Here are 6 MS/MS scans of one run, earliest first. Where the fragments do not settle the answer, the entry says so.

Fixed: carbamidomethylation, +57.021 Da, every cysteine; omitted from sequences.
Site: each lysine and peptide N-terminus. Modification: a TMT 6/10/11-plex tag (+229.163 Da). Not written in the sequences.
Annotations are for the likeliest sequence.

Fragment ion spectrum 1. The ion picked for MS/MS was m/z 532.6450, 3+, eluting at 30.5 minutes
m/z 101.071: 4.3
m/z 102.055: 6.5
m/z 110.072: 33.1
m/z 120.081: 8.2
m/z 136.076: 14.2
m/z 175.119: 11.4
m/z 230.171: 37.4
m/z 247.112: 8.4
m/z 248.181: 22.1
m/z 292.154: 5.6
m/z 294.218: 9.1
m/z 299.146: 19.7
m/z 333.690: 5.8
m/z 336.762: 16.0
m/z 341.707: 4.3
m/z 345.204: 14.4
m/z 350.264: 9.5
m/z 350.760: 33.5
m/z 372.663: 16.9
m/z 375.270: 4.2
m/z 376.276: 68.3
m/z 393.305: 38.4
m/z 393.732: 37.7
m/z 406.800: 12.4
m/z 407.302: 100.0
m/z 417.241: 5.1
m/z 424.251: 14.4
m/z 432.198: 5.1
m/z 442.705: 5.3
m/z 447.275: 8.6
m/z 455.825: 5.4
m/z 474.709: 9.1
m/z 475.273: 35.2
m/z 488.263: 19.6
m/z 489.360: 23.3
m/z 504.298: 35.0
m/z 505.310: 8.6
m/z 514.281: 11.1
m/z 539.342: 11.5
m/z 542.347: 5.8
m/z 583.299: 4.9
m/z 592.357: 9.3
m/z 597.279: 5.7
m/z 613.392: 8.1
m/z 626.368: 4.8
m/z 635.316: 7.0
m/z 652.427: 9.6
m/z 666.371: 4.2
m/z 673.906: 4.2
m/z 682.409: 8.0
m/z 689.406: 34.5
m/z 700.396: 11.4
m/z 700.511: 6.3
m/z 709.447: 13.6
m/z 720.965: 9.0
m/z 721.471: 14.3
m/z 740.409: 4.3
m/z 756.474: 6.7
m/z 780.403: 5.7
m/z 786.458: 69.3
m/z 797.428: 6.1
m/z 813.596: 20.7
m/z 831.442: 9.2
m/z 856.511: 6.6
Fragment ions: y1 (376.276), cleaved tag (230.171), imm(Y) (136.076), y2 (539.342), b4 (613.392), b5-H2O (682.409), b7 (856.511), y5 (797.428), b3 (542.347), y5-NH3 (780.403), y9-NH3 2+ (583.299), y3 (626.368), imm(Q) (101.071), y4 (740.409)
Peptide: ALQASVGNSYK
Est. probability: 0.90
Competing matches: none close

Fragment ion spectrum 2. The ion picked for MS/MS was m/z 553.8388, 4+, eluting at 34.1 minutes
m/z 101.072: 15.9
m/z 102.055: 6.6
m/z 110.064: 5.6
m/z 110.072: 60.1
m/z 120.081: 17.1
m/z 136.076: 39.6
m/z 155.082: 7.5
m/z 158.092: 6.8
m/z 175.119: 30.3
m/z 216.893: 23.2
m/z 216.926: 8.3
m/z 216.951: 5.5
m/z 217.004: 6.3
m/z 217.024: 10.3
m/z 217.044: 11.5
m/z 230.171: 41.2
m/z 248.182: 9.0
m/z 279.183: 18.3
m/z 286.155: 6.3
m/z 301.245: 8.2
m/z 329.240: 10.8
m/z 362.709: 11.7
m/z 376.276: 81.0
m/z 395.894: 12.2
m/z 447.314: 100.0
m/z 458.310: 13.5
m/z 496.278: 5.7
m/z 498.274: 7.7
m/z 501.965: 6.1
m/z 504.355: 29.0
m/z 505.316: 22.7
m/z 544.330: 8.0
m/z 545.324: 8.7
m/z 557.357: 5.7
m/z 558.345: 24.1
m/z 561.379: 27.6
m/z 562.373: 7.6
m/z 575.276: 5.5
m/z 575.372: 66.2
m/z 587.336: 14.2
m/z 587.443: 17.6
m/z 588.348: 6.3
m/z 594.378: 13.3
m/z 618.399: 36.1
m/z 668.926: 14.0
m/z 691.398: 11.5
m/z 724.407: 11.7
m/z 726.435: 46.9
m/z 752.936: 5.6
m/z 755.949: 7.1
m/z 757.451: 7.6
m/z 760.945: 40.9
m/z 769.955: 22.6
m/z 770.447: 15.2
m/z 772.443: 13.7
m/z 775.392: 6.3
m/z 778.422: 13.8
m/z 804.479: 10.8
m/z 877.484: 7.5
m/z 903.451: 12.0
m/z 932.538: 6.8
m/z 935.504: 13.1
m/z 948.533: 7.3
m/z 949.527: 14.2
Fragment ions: y2 (447.314), y1 (376.276), y3 (575.372), b9 2+ (726.435), cleaved tag (230.171), b10-H2O 2+ (760.945), b7 2+ (618.399), b5 2+ (504.355), b6 2+ (561.379), y3-NH3 (558.345), b10 2+ (769.955), imm(Q) (101.072), b8 2+ (668.926)
Peptide: KPPLLNNTDSVQAK
Est. probability: 0.99
Competing matches: none close
Probable co-eluting peptide: LQETAYHELVAR/3 at m/z 553.64, with y1 (175.119), y4 (458.310), y6 (724.407), b5 (772.443), b6 (935.504)

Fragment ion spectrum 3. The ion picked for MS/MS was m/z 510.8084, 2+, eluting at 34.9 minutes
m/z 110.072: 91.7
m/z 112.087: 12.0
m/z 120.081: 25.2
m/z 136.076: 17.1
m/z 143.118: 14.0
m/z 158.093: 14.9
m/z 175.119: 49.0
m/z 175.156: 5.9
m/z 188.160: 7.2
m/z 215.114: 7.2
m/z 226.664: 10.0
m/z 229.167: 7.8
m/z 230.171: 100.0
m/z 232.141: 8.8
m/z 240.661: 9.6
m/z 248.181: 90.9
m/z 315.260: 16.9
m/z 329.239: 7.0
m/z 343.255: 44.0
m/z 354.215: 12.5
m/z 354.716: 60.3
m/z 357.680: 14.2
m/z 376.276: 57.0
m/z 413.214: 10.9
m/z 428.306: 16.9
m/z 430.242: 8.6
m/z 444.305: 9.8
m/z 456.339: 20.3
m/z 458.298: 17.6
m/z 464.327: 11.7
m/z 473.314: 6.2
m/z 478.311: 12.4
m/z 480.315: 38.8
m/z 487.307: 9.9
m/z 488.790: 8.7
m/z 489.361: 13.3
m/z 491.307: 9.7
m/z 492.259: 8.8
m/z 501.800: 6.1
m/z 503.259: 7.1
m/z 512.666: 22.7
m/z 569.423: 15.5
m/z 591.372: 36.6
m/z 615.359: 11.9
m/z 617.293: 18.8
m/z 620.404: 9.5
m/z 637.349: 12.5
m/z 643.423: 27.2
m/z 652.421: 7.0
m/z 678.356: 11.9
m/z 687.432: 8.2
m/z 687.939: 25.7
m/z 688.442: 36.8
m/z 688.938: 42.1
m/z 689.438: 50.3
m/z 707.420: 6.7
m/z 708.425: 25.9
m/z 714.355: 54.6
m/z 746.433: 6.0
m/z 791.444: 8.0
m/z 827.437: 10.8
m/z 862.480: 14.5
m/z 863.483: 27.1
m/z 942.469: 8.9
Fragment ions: cleaved tag (230.171), y1 (175.119), b1 (343.255), b3 (591.372), imm(F) (120.081), a1 (315.260), y1-NH3 (158.093), imm(R-NH3) (112.087), y6 (678.356), y4-NH3 (413.214), b2 (444.305), y2 (232.141), y4 (430.242), y2-NH3 (215.114), p-H2O 2+ (501.800)
Peptide: LTFPTGR
Est. probability: 0.99
Competing matches: none close

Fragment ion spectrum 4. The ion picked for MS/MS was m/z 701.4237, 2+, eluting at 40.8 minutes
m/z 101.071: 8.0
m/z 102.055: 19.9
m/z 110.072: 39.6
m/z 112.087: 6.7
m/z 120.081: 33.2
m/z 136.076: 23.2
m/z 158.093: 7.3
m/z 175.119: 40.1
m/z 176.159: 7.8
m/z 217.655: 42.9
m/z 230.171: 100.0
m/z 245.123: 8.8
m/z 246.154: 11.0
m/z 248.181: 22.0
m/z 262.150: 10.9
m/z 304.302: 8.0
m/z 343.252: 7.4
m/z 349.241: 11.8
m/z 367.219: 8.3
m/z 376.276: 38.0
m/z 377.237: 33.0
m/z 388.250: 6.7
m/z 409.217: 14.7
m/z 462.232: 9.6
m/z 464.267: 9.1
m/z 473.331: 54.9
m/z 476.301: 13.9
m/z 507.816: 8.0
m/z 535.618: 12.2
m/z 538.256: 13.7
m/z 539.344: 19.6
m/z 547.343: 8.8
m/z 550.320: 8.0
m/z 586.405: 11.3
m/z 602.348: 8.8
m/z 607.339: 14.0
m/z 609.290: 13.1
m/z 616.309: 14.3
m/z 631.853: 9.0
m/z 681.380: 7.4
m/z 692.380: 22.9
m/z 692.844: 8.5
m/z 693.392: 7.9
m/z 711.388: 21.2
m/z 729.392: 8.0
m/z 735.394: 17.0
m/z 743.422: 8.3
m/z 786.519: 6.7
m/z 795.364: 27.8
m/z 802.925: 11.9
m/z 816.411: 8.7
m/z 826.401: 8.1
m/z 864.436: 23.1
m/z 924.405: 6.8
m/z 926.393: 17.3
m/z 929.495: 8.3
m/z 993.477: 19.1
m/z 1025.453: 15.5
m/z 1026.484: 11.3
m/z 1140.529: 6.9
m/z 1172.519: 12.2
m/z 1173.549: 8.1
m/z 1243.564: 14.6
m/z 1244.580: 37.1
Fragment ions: cleaved tag (230.171), y2 (473.331), y1 (376.276), b5-H2O (711.388), b4 (616.309), y3 (586.405), b6 (816.411), b7 (929.495), b5 (729.392), y5 (786.519)
Peptide: GDVDLSLPK
Est. probability: 0.45
Competing matches: GDVDISLPK 0.45
Probable co-eluting peptide: FVMQEEFSR/2 at m/z 701.36, with y1 (175.119), y2 (262.150), y3 (409.217), b2 (476.301), y4 (538.256), b3 (607.339), b5 (864.436), y7 (926.393), b6 (993.477)

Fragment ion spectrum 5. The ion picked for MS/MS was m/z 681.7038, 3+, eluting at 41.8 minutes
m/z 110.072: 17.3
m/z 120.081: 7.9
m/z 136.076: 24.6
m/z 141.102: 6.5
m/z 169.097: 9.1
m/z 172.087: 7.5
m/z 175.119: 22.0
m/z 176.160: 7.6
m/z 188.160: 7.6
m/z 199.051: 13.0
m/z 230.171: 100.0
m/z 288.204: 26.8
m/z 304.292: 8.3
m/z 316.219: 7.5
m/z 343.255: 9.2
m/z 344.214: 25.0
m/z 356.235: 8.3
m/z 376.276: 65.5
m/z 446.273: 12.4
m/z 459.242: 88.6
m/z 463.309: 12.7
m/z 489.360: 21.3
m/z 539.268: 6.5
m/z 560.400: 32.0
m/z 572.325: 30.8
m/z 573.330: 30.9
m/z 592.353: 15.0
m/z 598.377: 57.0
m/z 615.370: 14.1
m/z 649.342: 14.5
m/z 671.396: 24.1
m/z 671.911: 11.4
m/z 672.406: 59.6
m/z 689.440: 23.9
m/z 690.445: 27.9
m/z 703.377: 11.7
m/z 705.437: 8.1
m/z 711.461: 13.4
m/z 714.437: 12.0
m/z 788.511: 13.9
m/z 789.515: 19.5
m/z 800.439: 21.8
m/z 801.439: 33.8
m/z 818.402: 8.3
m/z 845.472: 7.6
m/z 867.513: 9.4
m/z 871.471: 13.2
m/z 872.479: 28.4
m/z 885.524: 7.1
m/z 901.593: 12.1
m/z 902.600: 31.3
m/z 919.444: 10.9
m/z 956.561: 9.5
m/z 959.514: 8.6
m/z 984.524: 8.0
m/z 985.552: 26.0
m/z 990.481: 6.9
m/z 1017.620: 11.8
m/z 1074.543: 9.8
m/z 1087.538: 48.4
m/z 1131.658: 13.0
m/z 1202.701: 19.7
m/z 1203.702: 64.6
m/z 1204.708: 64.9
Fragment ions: cleaved tag (230.171), b4 (598.377), y11 (1087.538), y1 (175.119), b5 (711.461), y4 (446.273), y7 (703.377), y9 (919.444), b8 (956.561), b7-H2O (867.513), y8 (818.402), b7 (885.524), y10 (990.481)
Peptide: ASPLLSSAPATDAADSIAR
Est. probability: 0.99
Competing matches: none close
Probable co-eluting peptide: NDLVEALK/2 at m/z 680.42, with y1 (376.276), b2 (459.242), y2 (489.360), y3 (560.400), b3 (572.325), b4 (671.396), y4 (689.440), y5 (788.511), b5 (800.439), b6 (871.471), y6 (901.593)

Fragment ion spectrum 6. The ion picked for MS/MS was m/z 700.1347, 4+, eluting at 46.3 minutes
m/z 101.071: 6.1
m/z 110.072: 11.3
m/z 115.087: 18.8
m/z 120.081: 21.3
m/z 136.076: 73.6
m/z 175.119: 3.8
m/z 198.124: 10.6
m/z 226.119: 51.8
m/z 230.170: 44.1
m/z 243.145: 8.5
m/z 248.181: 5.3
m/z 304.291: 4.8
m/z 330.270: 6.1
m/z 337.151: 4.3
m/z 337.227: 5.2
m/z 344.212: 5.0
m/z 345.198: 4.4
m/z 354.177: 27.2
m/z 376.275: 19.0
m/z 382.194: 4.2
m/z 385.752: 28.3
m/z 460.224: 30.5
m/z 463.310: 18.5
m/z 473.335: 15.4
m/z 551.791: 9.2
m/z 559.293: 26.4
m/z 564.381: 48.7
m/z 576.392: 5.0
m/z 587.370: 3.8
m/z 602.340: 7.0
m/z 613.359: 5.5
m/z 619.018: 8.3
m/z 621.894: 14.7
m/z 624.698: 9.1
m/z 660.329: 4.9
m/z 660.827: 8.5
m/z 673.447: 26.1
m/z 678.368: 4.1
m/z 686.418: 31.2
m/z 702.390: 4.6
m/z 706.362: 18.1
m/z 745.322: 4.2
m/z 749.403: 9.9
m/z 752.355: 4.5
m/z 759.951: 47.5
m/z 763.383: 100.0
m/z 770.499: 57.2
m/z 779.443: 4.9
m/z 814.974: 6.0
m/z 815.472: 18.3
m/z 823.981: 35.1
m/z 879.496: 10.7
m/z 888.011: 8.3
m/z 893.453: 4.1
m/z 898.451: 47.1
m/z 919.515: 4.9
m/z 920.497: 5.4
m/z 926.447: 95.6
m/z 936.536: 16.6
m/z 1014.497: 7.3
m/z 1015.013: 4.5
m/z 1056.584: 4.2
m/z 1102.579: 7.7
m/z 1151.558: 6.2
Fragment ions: b5 (763.383), b6 (926.447), imm(Y) (136.076), y5 (770.499), int(PQ) (226.119), y6 2+ (564.381), y9 2+ (759.951), a6 (898.451), cleaved tag (230.170), y10 2+ (823.981), y8 2+ (686.418), b2 (460.224), y5 2+ (385.752), int(PQQ) (354.177), b3 (559.293), y4 (673.447), imm(F) (120.081), y1 (376.275), y2 (463.310), y10-NH3 2+ (815.472), b4 (706.362), y12 2+ (936.536), y7 2+ (621.894), y11-NH3 2+ (879.496), int(PQ-CO) (198.124), int(FEDK) (749.403), y12 3+ (624.698), y11 2+ (888.011), b8 (1151.558), imm(Q) (101.071), y10-H2O 2+ (814.974), y4 2+ (337.227), y3 (576.392), b1 (345.198), int(PQQFED) (745.322), a4 (678.368)
Peptide: DDVFGYPQQFEDKPPLSK
Est. probability: 0.99
Competing matches: none close

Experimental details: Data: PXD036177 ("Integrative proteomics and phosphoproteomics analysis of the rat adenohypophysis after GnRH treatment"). Organism: Rattus norvegicus. Sample conditions: material: adenohypophysis; multiplexed conditions: negative control and GnRH (gonadorelin) treated. enzyme=trypsin. The spectra come from Q Exactive HF, and fragmentation was by HCD.